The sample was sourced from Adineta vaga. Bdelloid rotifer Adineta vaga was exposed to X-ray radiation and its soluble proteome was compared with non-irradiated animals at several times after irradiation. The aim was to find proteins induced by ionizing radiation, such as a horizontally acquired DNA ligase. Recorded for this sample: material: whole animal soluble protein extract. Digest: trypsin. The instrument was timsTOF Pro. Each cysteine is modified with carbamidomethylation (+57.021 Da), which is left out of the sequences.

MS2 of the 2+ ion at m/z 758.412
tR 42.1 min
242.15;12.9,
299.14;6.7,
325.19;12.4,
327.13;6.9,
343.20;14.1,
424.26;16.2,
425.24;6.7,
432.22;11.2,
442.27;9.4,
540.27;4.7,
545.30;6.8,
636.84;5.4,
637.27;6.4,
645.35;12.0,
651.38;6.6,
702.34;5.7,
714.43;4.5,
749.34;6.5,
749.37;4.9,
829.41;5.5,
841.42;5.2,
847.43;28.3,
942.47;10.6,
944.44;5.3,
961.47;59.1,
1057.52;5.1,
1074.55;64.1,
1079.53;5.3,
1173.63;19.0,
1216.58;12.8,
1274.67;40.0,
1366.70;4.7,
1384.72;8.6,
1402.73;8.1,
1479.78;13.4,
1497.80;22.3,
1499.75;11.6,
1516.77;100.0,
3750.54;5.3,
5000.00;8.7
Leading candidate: LQTVLNSNTLEQR, 0.50; LQTVLNSNTIEQR, 0.50
Neutral mass: 1514.809 Da
Annotation, taking the likeliest candidate: 242.15 -> b2; 325.19 -> b3-H2O; 343.20 -> b3; 424.26 -> b4-H2O; 425.24 -> b4-NH3; 432.22 -> y3; 442.27 -> b4; 651.38 -> b6-H2O; 847.43 -> y7; 944.44 -> y8-NH3; 961.47 -> y8; 1057.52 -> y9-NH3; 1074.55 -> y9; 1173.63 -> y10; 1274.67 -> y11; 1384.72 -> y12-H2O; 1402.73 -> y12